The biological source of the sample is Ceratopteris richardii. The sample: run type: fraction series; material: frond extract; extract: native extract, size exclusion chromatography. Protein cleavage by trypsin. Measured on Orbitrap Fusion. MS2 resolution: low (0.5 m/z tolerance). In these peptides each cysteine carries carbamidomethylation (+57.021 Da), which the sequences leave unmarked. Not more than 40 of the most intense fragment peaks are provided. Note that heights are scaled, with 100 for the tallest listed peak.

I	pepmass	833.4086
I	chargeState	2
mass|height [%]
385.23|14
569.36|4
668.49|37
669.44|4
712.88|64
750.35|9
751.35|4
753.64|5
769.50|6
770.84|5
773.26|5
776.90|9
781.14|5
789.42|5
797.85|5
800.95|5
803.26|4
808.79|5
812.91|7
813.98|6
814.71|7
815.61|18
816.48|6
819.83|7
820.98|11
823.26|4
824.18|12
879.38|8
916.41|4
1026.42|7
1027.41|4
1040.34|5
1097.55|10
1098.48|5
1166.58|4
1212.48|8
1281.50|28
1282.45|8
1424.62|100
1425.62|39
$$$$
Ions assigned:
385.23: y3
750.35: y6
879.38: y7
1026.42: y8
1097.55: y9
1212.48: y10
1424.62: y12
712.88: y12^2+
776.90: y13^2+
916.41: b8
1166.58: b10
1281.50: b11
769.50: b7-H2O
824.18: prec-H2O^2+
751.35: y6 iso1
1027.41: y8 iso1
1098.48: y9 iso1
1282.45: b11 iso1
1425.62: y12 iso1
Call: LKPDDAFEYSDPIR - confident
Mods: none
Molecular formula: C75H112N18O25
Monoisotopic mass: 1664.8046 Da
From protein: Histidine kinase/HSP90-like ATPase domain-containing protein (KP509_31G021500, A0A8T2QW36)
Species: Ceratopteris richardii
Cleavage: one end was not made by the enzyme
Order not shown by the fragments: P3-D4, Y9-S10, P12-R14